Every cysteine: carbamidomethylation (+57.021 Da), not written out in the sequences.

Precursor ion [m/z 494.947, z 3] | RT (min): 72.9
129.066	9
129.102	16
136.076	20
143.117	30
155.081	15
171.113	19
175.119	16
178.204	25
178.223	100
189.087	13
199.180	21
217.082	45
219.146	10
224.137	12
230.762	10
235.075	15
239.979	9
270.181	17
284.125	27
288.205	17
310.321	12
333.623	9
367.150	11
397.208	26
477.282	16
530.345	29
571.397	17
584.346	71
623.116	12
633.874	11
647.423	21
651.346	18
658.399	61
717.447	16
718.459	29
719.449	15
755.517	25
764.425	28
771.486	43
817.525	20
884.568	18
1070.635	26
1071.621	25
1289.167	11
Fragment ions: 175.119 [y1 +R], 288.205 [y2 +L], 530.345 [y3 +K(gg)], 658.399 [y4 +Q], 771.486 [y5 +L], 884.568 [y6 +L], 1070.635 [y8 +GE], 584.346 [y9^2 +P], 633.874 [y10^2 +V], 217.082 [b2 +TD], 189.087 [a2], 284.125 [int(PGE)], 397.208 [int(PGEL)]
Proposed sequence: TDVPGELLQK(gg)LR - 0.99
Mods: a diglycine remnant of ubiquitin on K10
Molecular formula: C64H111N19O21
Share of listed intensity explained: 40%
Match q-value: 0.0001
Organism: Homo sapiens
Measured neutral mass: 1481.819 Da
Order not fixed by the main ion series: T1-D2, G5-E6

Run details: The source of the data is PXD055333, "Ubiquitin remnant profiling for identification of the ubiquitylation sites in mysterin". Sample organism: Homo sapiens. Sample conditions: strain: HEK293T; material: cells; genotype: mysterin RZ finger mutant (H4509A) overexpression; extract: K-ε-GG ubiquitin remnant peptide enrichment. Digestion was done with trypsin. Spectra from Orbitrap Fusion Lumos, fragmentation method HCD.